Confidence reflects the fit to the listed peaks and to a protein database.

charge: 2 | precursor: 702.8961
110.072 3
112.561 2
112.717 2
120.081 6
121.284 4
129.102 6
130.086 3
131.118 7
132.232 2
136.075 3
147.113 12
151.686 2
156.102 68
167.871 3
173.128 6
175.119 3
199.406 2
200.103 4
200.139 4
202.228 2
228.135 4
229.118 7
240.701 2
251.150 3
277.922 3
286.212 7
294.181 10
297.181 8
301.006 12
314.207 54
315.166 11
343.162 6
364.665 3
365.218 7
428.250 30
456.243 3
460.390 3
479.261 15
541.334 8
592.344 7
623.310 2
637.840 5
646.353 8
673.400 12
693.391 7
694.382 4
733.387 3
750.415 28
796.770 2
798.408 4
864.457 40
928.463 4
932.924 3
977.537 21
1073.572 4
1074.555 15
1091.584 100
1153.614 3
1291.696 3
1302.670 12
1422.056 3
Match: LK[Lactyl]NLNGTINAFK [90%]
Formula: C63H105N17O19 | Theoretical neutral mass: 1403.7773 Da | Explained intensity: 68% | Bonds covered: 11 of 11 | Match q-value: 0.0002 | Precursor neutral mass: 1403.778 Da | Residues the ladder does not order: none
Labelled peaks:
110.072 3 n/a
112.561 2 n/a
112.717 2 n/a
120.081 6 F immonium
121.284 4 n/a
129.102 6 y1-18
130.086 3 y1-17
131.118 7 n/a
132.232 2 n/a
136.075 3 n/a
147.113 12 y1
151.686 2 n/a
156.102 68 n/a
167.871 3 n/a
173.128 6 n/a
175.119 3 n/a
199.406 2 n/a
200.103 4 n/a
200.139 4 internal NL-28
202.228 2 n/a
228.135 4 internal NL
229.118 7 n/a
240.701 2 n/a
251.150 3 n/a
277.922 3 n/a
286.212 7 a2
294.181 10 y2
297.181 8 b2-17
301.006 12 n/a
314.207 54 b2
315.166 11 internal K[Lactyl]N
343.162 6 n/a
364.665 3 n/a
365.218 7 y3
428.250 30 b3
456.243 3 n/a
460.390 3 n/a
479.261 15 y4
541.334 8 b4
592.344 7 y5
623.310 2 n/a
637.840 5 y11-17^2
646.353 8 y11^2
673.400 12 n/a
693.391 7 y6
694.382 4 precursor-17^2
733.387 3 y7-17
750.415 28 y7
796.770 2 n/a
798.408 4 n/a
864.457 40 y8
928.463 4 n/a
932.924 3 n/a
977.537 21 y9
1073.572 4 y10-18
1074.555 15 y10-17
1091.584 100 y10
1153.614 3 n/a
1291.696 3 y11
1302.670 12 n/a
1422.056 3 n/a

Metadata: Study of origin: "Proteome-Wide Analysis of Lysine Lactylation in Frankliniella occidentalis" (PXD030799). organism=Frankliniella sp. BIOUG14947-G11. The sample: material: whole insect; extract: anti-lactyllysine immunoaffinity enrichment. Digestion: trypsin. Acquisition: HCD on Q Exactive HF.